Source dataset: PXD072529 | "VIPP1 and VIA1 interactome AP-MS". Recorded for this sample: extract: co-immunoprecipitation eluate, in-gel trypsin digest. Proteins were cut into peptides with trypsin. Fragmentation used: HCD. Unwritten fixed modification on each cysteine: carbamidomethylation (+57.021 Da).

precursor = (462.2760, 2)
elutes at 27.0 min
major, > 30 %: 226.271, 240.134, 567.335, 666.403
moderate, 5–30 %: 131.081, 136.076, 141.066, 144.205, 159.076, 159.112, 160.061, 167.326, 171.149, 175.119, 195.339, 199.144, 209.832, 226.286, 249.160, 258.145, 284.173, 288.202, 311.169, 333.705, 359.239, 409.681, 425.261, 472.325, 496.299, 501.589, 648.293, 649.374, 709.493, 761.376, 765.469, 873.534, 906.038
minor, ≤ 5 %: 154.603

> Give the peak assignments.
m/z 131.081: a2
m/z 141.066: b2-H2O
m/z 159.076: b2
m/z 171.149: int VV-CO
m/z 175.119: y1
m/z 199.144: int VV
m/z 240.134: b3-H2O
m/z 258.145: b3
m/z 284.173: y5++
m/z 288.202: y2
m/z 333.705: y6++
m/z 425.261: y3
m/z 496.299: y4
m/z 567.335: y5
m/z 649.374: y6-NH3
m/z 666.403: y6
m/z 765.469: y7

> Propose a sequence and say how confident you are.
ASVVAAHIR (0.99)

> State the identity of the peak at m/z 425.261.
Peak m/z 425.261 -> y3: the last 3 residues (HIR), charge 1+.

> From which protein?
Uncharacterized protein (CHLRE_01g001100v5, A0A2K3E4N7, Chlamydomonas reinhardtii), residues 534 to 542.

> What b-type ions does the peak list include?
b2 and b3.

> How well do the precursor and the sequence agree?
m/z calculated: 462.2747. Resulting error: +2.8 ppm.